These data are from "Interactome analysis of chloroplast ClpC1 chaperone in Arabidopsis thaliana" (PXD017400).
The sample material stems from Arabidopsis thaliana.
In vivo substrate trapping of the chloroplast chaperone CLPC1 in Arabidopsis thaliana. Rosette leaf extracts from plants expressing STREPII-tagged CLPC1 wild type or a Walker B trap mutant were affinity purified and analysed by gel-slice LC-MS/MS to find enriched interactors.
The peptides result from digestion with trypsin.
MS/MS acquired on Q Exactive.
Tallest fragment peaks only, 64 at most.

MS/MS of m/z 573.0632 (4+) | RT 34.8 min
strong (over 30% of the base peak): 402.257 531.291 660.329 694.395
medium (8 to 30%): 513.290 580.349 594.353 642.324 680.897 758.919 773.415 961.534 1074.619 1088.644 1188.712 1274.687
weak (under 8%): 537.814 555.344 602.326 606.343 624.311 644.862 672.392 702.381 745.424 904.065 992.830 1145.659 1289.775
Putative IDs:
- IDAKKYIELLEAEIEELNR - fairly confident
Mods: none; Calculated mass: 2288.2264 Da; Error: -1.2 ppm; Share of listed intensity explained: 69%; Cleavages seen: 7 of 18; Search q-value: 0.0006
Peak identities:
- y4, 531.29
- y5, 660.33
- y6, 773.42
- b8, 961.53
- b9, 1074.62
- b9++, 537.81
- b10++, 594.35
- b12++, 694.40
- b13++, 758.92
- y5-H2O, 642.32
- b6-NH3, 702.38